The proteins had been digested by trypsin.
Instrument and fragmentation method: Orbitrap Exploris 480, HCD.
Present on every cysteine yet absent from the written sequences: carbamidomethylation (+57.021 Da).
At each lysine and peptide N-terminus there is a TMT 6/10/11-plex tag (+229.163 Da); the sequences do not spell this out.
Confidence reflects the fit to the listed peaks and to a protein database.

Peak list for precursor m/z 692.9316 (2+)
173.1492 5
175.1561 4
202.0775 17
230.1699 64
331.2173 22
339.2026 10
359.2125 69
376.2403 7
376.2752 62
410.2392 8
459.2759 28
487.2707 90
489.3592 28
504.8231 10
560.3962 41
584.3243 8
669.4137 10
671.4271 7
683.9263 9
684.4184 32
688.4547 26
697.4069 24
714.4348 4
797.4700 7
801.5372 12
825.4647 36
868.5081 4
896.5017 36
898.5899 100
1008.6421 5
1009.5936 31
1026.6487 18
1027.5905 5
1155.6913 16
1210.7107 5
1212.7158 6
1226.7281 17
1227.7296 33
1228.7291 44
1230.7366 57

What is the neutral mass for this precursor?
Mass (neutral) 1383.849 Da, computed as (m/z − 1.00728) × 2.

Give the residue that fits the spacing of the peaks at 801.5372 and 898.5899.
Difference 97.0527, in line with proline (P) (residue mass 97.0528).

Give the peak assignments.
whole tag (230.1699), a1 (331.2173), int. QPL (339.2026), b1 (359.2125), y1 (376.2752), int. PLQA (410.2392), a2 (459.2759), b2 (487.2707), y2 (489.3592), y3 (560.3962), b3 (584.3243), a4 (669.4137), y4-NH3 (671.4271), parent-H2O(2+) (683.9263), parent-NH3(2+) (684.4184), y4 (688.4547), b4 (697.4069), a5 (797.4700), y5 (801.5372), b5 (825.4647), a6 (868.5081), b6 (896.5017), y6 (898.5899), b7 (1009.5936), y7 (1026.6487)

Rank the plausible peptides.
EQPLQAIK (0.99)

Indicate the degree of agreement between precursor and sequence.
The deviation from the calculated m/z of 692.9318 is -0.4 ppm.

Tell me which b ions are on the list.
b1, b2, b3, b4, b5, b6 and b7.

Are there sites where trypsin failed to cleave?
Zero missed sites.

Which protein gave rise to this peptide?
TonB-dependent receptor (EU348_09340, A0A411DM63, Chryseobacterium indologenes), residues 534 to 541.